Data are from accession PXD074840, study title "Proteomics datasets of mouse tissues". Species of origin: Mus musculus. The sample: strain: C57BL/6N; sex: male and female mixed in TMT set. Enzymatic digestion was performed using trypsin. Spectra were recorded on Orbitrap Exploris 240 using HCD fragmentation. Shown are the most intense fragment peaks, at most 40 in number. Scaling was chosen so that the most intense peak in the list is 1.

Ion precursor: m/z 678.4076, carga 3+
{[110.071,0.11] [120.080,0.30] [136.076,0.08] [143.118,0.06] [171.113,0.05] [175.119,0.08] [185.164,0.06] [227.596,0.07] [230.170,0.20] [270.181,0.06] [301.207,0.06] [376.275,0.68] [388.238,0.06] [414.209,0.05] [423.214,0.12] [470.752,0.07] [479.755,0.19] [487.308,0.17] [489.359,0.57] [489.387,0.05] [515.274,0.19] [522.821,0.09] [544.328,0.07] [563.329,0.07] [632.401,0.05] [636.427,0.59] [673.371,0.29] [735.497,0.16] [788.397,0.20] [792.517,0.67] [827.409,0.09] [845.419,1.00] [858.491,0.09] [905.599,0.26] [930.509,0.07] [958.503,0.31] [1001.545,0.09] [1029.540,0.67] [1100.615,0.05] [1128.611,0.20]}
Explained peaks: 120.080 (imm F), 143.118 (int(GL-CO)), 171.113 (int(GL)), 230.170 (tag ion), 270.181 (int(VIG)), 301.207 (b1), 376.275 (y1), 388.238 (b2), 487.308 (b3), 489.359 (y2), 544.328 (b4), 636.427 (y3), 673.371 (b5), 735.497 (y4), 788.397 (b6), 792.517 (y5), 827.409 (b7-H2O), 845.419 (b7), 858.491 (y15-NH3^2), 905.599 (y6), 930.509 (a8), 958.503 (b8), 1001.545 (a9), 1029.540 (b9), 1100.615 (a10), 1128.611 (b10)
Likeliest peptide: (tmt)-ASVGEN(deam)GLAVIGVFLK(tmt), 99%
Modified residues: a TMT 6/10/11-plex tag on the N-terminus, deamidation on N6 and a TMT 6/10/11-plex tag on K16
Formula: C88[13C]8H159N19[15N]2O26
Monoisotopic mass: 2032.1974 Da
Share of listed intensity explained: 85%
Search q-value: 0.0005
Source protein: Carbonic anhydrase 5A, mitochondrial (Ca5a, P23589)
Residues: 164-179
Species: Mus musculus
Order taken from the database: none